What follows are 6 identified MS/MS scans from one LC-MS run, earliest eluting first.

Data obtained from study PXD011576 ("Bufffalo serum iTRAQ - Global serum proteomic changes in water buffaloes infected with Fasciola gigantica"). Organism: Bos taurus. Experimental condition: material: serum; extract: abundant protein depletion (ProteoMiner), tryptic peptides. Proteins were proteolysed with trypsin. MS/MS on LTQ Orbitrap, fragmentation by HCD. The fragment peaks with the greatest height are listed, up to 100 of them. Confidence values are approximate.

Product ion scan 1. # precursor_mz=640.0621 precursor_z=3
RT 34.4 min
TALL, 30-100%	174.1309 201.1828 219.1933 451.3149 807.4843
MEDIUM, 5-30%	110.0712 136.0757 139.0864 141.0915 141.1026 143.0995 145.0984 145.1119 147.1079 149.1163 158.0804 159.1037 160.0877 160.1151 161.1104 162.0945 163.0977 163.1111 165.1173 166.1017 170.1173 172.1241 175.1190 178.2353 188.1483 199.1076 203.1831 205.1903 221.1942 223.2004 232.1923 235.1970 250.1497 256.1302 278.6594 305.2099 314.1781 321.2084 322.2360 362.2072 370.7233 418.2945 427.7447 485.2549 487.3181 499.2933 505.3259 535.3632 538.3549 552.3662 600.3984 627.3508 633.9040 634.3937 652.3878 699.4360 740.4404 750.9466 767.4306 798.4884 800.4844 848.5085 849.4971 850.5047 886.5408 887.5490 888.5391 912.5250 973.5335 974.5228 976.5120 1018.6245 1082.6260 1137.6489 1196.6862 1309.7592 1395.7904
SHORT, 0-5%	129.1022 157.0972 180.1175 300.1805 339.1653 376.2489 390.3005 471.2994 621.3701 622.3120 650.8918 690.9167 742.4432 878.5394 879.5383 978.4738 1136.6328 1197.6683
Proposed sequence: (+304.21)-LSITK(+304.21)DNSK(+304.21) (90%)
Calculated mass: 1917.1663 Da
Mass error: -1.0 ppm
Share of listed intensity explained: 14%
Bond coverage: 7 of 8
Peak assignments:
- y1, 451.3149
- y2, 538.3549
- y3, 652.3878
- y4, 767.4306
- y6 2+, 650.8918
- y8 2+, 750.9466
- b1, 418.2945
- b2, 505.3259
- b6 2+, 633.9040
- b7 2+, 690.9167
- y8-NH3 2+, 742.4432
- b2-H2O, 487.3181
- b3-H2O, 600.3984
- a1, 390.3005
- precursor-NH3 3+, 634.3937
- cleaved tag, 305.2099

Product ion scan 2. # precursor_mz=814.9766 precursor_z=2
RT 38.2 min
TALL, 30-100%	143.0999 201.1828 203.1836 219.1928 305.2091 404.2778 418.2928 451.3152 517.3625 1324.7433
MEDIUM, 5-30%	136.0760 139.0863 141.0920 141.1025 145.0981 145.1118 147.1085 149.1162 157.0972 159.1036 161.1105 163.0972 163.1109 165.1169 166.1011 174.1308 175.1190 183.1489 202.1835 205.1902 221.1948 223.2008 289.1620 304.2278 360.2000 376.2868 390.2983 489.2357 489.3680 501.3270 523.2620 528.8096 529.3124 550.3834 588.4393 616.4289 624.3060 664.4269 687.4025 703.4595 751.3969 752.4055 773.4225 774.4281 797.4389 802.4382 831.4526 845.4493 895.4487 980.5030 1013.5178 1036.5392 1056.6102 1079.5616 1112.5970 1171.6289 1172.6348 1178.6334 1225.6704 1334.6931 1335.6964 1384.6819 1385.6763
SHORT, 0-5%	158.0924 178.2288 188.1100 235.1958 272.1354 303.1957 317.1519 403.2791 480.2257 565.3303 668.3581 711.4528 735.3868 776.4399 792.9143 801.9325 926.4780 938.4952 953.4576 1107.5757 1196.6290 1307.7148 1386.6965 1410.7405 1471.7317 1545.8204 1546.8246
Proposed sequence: [+304.2054]-VLVSC[+58.0055]TNVK[+304.2054] (90%)
Peak assignments:
- y1, 451.3152
- y2, 550.3834
- y3, 664.4269
- y5, 926.4780
- y6, 1013.5178
- y8, 1225.6704
- b1, 404.2778
- b2, 517.3625
- b3, 616.4289
- b4, 703.4595
- b7, 1079.5616
- b8, 1178.6334
- a1, 376.2868
- a2, 489.3680
- a3, 588.4393
- cleaved tag, 305.2091

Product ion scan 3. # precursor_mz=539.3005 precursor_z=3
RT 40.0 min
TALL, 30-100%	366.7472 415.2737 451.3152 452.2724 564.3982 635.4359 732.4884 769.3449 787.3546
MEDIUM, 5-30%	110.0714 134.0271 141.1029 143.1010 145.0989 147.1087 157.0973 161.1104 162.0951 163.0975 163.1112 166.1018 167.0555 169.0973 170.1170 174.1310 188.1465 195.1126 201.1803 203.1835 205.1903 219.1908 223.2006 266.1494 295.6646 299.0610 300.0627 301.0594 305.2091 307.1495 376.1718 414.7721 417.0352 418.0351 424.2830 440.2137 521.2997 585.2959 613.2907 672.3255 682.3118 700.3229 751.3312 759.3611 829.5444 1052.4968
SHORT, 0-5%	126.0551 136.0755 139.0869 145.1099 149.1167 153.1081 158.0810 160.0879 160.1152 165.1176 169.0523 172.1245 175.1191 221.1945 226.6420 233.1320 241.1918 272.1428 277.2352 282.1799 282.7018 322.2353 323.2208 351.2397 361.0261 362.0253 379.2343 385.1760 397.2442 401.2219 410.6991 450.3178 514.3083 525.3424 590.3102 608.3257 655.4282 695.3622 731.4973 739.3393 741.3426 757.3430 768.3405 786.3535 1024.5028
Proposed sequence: [+304.2054]-FC[+58.0055]SSPPALK[+304.2054] (90%)
Peak assignments:
- y1, 451.3152
- y2, 564.3982
- y2 2+, 282.7018
- y3, 635.4359
- y4, 732.4884
- y4 2+, 366.7472
- y5, 829.5444
- y5 2+, 415.2737
- b2, 613.2907
- b3, 700.3229
- b4, 787.3546
- b7, 1052.4968
- b3-H2O, 682.3118
- b4-H2O, 769.3449
- a1, 424.2830
- a2, 585.2959
- a3, 672.3255
- a4, 759.3611
- a7, 1024.5028
- internal PA-CO, 141.1029
- internal PA, 169.0973
- internal PP, 195.1126
- internal PPA, 266.1494
- internal PAL, 282.1799
- internal PPAL, 379.2343
- cleaved tag, 305.2091

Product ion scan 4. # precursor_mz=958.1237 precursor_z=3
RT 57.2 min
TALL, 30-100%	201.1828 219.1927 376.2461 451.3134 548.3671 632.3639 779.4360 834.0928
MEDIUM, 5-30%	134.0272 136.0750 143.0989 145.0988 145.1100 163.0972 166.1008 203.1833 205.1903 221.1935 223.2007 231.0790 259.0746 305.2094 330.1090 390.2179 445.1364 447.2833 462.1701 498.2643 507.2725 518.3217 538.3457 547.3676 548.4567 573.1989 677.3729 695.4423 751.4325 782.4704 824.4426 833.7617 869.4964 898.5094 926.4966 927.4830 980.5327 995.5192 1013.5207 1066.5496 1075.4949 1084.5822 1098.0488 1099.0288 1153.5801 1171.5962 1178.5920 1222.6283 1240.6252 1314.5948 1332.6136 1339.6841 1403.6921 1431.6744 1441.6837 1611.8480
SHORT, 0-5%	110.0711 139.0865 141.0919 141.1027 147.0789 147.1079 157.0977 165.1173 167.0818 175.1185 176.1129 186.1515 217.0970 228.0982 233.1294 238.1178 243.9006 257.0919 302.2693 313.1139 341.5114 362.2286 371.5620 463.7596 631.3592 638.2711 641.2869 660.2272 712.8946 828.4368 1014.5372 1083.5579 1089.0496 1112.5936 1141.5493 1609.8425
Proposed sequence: [+304.2054]-AAANFFSASC[+58.0055]VPC[+58.0055]ADQSSFPK[+304.2054] (90%)
Peak assignments:
- y1, 451.3134
- y2, 548.3671
- y3, 695.4423
- y4, 782.4704
- y5, 869.4964
- y7, 1112.5936
- y10, 1441.6837
- b1, 376.2461
- b2, 447.2833
- b3, 518.3217
- b4, 632.3639
- b5, 779.4360
- b6, 926.4966
- b7, 1013.5207
- b8, 1084.5822
- b9, 1171.5962
- b10, 1332.6136
- b11, 1431.6744
- y6-NH3, 980.5327
- b7-H2O, 995.5192
- b8-H2O, 1066.5496
- b9-H2O, 1153.5801
- b10-H2O, 1314.5948
- a5, 751.4325
- a11, 1403.6921
- internal PC[+58.0055]-CO, 231.0790
- internal PC[+58.0055], 259.0746
- internal PC[+58.0055]A, 330.1090
- internal PC[+58.0055]AD, 445.1364
- internal PC[+58.0055]ADQS, 660.2272
- cleaved tag, 305.2094

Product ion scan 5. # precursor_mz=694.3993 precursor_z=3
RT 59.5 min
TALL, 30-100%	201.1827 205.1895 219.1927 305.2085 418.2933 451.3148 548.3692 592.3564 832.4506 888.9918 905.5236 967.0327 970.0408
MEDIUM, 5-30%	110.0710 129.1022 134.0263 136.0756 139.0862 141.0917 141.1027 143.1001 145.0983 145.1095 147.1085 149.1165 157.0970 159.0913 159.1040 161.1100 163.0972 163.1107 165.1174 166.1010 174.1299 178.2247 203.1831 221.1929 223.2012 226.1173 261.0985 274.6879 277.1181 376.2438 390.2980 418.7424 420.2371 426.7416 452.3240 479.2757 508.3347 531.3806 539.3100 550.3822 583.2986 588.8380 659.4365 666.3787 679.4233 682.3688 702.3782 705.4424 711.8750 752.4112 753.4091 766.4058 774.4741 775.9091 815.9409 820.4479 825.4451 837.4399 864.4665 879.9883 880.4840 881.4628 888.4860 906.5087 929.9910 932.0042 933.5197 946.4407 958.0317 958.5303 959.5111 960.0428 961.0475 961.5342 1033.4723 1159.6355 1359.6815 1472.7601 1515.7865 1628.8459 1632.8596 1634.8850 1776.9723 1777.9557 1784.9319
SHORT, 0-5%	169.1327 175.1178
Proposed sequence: [+304.2054]-LLQC[+58.0055]LSRPEEVK[+304.2054] (90%)
Peak assignments:
- y1, 451.3148
- y2, 550.3822
- y3, 679.4233
- y5, 905.5236
- y9 2+, 711.8750
- y10 2+, 775.9091
- y11 2+, 832.4506
- b1, 418.2933
- b2, 531.3806
- b3, 659.4365
- b4, 820.4479
- b5, 933.5197
- b7 2+, 588.8380
- b10 2+, 766.4058
- b11 2+, 815.9409
- y5-NH3, 888.4860
- b7-NH3, 1159.6355
- a1, 390.2980
- cleaved tag, 305.2085

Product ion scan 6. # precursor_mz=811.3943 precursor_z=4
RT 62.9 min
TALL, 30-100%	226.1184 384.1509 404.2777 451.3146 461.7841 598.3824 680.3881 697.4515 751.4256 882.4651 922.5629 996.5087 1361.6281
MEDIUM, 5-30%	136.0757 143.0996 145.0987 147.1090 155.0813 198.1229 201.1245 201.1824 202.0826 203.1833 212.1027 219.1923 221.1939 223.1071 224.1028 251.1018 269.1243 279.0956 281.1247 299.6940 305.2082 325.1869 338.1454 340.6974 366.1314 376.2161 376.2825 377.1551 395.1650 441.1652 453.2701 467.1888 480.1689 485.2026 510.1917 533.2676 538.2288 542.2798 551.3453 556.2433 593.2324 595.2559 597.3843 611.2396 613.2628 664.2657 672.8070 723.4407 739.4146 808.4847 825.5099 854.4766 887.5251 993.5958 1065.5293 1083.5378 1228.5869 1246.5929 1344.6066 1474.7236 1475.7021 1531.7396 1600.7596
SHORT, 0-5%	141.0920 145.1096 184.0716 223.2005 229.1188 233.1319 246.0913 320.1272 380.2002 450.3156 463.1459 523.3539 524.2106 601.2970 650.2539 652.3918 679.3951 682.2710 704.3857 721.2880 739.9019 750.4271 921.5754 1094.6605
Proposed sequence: [+304.2054]-VFEAMNSYDLGC[+58.0055]GP[+15.9949]GGGDTAPQVFK[+304.2054] (90%)
Peak assignments:
- y1, 451.3146
- y2, 598.3824
- y2 2+, 299.6940
- y3, 697.4515
- y4, 825.5099
- y5, 922.5629
- y5 2+, 461.7841
- y6, 993.5958
- b1, 404.2777
- b2, 551.3453
- b3, 680.3881
- b4, 751.4256
- b5, 882.4651
- b6, 996.5087
- b7, 1083.5378
- b8, 1246.5929
- b9, 1361.6281
- b10, 1474.7236
- b11, 1531.7396
- y4-NH3, 808.4847
- y5-NH3 2+, 453.2701
- b7-H2O, 1065.5293
- b8-H2O, 1228.5869
- b9-NH3, 1344.6066
- a1, 376.2825
- a2, 523.3539
- a3, 652.3918
- internal NS-H2O, 184.0716
- internal PQ-CO, 198.1229
- internal NS, 202.0826
- internal SY-CO, 223.1071
- internal PQ, 226.1184
- internal DL, 229.1188
- internal MN, 246.0913
- internal SY, 251.1018
- internal YD, 279.0956
- internal PQV, 325.1869
- internal NSYD, 480.1689
- immonium Y, 136.0757
- cleaved tag, 305.2082